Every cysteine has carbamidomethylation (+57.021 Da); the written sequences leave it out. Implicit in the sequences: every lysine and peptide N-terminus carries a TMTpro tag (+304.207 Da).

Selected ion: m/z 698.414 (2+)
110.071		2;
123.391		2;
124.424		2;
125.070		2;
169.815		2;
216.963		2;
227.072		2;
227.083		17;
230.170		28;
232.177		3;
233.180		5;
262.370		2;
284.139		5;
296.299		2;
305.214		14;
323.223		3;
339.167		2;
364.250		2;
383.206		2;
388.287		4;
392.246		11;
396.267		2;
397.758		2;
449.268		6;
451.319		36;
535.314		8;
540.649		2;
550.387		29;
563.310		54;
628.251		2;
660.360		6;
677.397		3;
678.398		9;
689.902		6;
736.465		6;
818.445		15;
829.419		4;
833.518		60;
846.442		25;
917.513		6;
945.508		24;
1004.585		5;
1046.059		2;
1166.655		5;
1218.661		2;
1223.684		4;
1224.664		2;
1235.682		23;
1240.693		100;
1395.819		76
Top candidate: SGNPWVK
Probability: 0.99
Runners-up: n/a
Calculated monoisotopic mass: 1394.8167 Da; Matched intensity: 63%; Bonds covered: 6 of 6; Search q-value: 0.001; Residues the ladder does not order: none
Ions assigned:
451.319 → y1+
550.387 → y2+
736.465 → y3+
833.518 → y4+
1004.585 → y6+
392.246 → b1+
449.268 → b2+
563.310 → b3+
660.360 → b4+
846.442 → b5+
945.508 → b6+
829.419 → b5-NH3+
364.250 → a1+
535.314 → a3+
818.445 → a5+
917.513 → a6+
689.902 → precursor-NH3++
1395.819 → precursor+
284.139 → int. PW
383.206 → int. PWV
305.214 → intact tag

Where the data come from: Digested with trypsin. Mass spectrometer: Orbitrap Exploris 480. Fragments with a clear isotope pattern were recalculated as singly charged ions.